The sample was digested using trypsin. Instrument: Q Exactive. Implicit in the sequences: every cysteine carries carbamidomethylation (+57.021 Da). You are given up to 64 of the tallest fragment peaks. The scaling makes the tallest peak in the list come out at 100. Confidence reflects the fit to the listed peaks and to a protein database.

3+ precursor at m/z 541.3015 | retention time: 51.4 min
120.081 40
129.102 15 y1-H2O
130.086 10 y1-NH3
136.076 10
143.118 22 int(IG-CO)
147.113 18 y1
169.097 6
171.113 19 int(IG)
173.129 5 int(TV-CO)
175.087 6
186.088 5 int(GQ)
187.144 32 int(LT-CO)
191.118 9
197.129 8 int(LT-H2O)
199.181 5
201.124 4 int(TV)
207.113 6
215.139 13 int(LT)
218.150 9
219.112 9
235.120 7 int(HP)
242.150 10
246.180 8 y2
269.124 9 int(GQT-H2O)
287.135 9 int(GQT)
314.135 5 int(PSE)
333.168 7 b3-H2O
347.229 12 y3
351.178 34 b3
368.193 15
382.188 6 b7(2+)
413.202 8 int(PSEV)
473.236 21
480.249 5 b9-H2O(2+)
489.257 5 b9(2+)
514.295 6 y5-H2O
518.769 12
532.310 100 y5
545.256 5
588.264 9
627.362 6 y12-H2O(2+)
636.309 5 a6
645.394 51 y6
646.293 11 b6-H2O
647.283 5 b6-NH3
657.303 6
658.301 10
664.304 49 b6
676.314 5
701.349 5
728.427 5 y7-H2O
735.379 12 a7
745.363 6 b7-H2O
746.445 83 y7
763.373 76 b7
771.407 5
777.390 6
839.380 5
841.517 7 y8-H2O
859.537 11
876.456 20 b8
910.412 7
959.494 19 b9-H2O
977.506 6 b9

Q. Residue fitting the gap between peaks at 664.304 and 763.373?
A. The step is 99.069; valine (V) has residue mass 99.068 and matches it.

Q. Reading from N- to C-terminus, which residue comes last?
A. K, that is, lysine.

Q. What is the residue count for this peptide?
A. The peptide is 15 residues long.

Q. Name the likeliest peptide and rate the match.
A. {"VNHPSEVLTIGQTVK": "99%"}